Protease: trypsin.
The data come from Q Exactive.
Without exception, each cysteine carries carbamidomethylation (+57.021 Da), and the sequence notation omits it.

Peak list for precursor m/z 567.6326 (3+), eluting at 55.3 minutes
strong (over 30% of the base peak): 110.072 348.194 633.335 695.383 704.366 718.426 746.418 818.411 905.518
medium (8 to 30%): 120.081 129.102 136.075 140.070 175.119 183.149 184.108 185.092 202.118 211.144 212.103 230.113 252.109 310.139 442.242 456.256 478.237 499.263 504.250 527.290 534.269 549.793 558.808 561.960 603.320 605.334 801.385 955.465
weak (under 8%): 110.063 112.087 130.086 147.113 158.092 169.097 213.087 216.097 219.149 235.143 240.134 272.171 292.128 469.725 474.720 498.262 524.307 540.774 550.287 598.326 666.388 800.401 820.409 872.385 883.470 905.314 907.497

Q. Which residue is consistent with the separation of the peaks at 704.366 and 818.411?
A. Delta = 114.045; match: asparagine (N) (residue mass 114.043).

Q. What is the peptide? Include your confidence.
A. RFTEVIHNTVSQGGR (prob. 99%)

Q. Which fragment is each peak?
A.
175.12: y1
504.25: y5
603.32: y6
704.37: y7
818.41: y8
955.47: y9
478.24: y9^2
534.27: b4
633.34: b5
746.42: b6
883.47: b7
442.24: b7^2
499.26: b8^2
549.79: b9^2
158.09: y1-17
800.40: y8-18
801.39: y8-17
469.73: y9-17^2
718.43: a6
561.96: p-17^3
216.10: int(NT)
252.11: int(HN)
110.07: H immonium
112.09: R-17 immonium
120.08: F immonium

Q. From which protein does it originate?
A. Cleavage and polyadenylation specificity factor (SHCRBa_261_M16_R_400, A0A059Q140, Saccharum hybrid), residues 238 to 252.

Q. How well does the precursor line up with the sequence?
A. The m/z calculates to 567.6324, so the error is +0.3 ppm.

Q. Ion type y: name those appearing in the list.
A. y1, y5, y6, y7, y8 and y9.

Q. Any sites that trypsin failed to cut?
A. 1 missed, following R1.